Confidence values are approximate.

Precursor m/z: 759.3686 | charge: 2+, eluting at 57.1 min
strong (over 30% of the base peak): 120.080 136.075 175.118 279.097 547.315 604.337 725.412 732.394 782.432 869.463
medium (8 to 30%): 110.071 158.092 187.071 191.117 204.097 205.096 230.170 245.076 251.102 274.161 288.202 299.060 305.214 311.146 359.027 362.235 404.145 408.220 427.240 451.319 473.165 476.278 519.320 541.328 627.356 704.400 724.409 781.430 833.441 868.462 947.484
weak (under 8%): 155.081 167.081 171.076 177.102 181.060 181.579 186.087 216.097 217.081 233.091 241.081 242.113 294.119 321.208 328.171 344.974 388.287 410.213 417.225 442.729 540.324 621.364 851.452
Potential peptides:
- (tmtpro)-GNAGQTNYGFAN | 99%
Mods: a TMTpro tag on the N-terminus
Molecular formula: C59[13C]7H97N17[15N]2O22
Mass error: -0.3 ppm
Share of listed intensity explained: 36%
Backbone bonds with an ion: 8 of 11
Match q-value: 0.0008
Protein: Fatty acid synthase (Fasn, P19096)
Position in protein: 2020-2031
Taxon: Mus musculus
Observed mass: 1516.723 Da
Peak assignments: 120.080 = imm. F, 136.075 = imm. Y, 186.087 = y2-H2O, 187.071 = y2-NH3, 204.097 = y2, 305.214 = intact tag, 362.235 = b1, 476.278 = b2, 519.320 = a3, 547.315 = b3, 604.337 = b4, 704.400 = a5, 732.394 = b5, 833.441 = b6, 947.484 = b7

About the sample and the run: The specimen is from Mus musculus. The protease used was trypsin. Instrument for these spectra: Orbitrap Fusion Lumos.